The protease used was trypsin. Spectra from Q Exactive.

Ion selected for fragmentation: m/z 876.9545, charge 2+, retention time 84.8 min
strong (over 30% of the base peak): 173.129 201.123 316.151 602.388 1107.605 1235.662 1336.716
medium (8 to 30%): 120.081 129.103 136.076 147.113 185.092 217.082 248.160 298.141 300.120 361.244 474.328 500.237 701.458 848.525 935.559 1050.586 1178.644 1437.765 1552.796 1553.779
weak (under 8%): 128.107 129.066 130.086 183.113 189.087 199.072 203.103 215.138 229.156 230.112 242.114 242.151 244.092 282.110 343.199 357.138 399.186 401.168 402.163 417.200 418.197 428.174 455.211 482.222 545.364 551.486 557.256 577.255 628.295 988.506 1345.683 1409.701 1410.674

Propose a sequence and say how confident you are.
TVDTTGAGDSFVGALLTK
Probability correct: 99%

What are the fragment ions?
ion	m/z
y1	147.113
y2	248.160
y3	361.244
y4	474.328
y5	545.364
y6	602.388
y7	701.458
y8	848.525
y9	935.559
y10	1050.586
y11	1107.605
y12	1178.644
y13	1235.662
y14	1336.716
y15	1437.765
y16	1552.796
b2	201.123
b3	316.151
b4	417.200
y1-H2O	129.103
y1-NH3	130.086
b2-H2O	183.113
b3-H2O	298.141
b4-H2O	399.186
b5-H2O	500.237
b6-H2O	557.256
b7-H2O	628.295
a2	173.129
int. GA	129.066
int. TT-H2O	185.092
int. DT-CO	189.087
int. DT-H2O	199.072
int. TT	203.103
int. LT	215.138
int. DT	217.082
int. TGA	230.112
int. GAL	242.151
int. AGD	244.092
immonium F	120.081

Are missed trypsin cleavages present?
Zero.